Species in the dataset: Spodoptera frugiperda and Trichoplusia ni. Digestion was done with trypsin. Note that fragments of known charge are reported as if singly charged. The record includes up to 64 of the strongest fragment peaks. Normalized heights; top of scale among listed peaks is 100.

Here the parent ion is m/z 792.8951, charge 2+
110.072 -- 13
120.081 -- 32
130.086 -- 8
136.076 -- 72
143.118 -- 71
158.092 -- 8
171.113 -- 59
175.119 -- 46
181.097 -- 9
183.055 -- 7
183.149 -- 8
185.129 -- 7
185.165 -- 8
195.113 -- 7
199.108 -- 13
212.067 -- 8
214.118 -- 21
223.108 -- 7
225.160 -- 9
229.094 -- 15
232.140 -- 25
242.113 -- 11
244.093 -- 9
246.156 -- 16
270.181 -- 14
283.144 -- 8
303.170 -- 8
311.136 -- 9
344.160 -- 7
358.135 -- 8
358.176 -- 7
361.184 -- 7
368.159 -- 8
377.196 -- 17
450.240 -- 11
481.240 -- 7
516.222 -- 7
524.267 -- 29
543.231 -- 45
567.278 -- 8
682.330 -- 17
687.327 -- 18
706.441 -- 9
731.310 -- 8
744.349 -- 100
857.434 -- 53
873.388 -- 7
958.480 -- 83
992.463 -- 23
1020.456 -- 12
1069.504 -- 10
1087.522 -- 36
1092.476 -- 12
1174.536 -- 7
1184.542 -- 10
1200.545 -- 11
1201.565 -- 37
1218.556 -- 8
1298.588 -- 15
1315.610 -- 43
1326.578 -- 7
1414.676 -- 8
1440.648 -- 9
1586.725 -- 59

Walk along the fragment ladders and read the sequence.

Precursor record: m/z 792.8951 | charge 2+ | neutral mass 1583.776 Da.

y series | from C-terminus | start H2O + H+ (19.018):
y1 175.119: +156.101 = R
y2 246.156: +71.037 = A
y3 377.196: +131.040 = M
y4 524.267: +147.071 = F
y5 687.327: +163.060 = Y
y6 744.349: +57.022 = G
y7 857.434: +113.085 = L/I
y8 958.480: +101.046 = T
y9 1087.522: +129.042 = E
y10 1201.565: +114.043 = N
y11 1315.610: +114.045 = N
y12 1414.676: +99.066 = V
Last y ion to MH+: 170.11 = maybe A + V, or G + L/I; order not shown

b series | from N-terminus | start H+ (1.007):
b2 171.113: +170.106 = maybe A + V, or G + L/I; order not shown
b3 270.181: +99.068 = V

That gives <gap 170.106>VNNETLGYFMAR; these steps do not settle the rest. L = Leu or Ile.

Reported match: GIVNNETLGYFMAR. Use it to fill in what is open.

Gap 170.106 -> GI (170.106)
Calculated mass 1583.777 Da; observed 1583.776 Da.

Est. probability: 0.99
What each peak is: 120.08 = immonium F, 136.08 = immonium Y, 143.12 = a2, 158.09 = y1-NH3, 171.11 = b2, 175.12 = y1, 214.12 = int(VN), 229.09 = int(NN), 244.09 = int(NE), 246.16 = y2, 270.18 = b3, 283.14 = int(YF-CO), 311.14 = int(YF), 358.14 = int(NNE), 368.16 = int(GYF), 377.20 = y3, 481.24 = b5-NH3, 524.27 = y4, 687.33 = y5, 744.35 = y6, 857.43 = y7, 958.48 = y8, 1069.50 = y9-H2O, 1087.52 = y9, 1184.54 = y10-NH3, 1201.57 = y10, 1298.59 = y11-NH3, 1315.61 = y11, 1414.68 = y12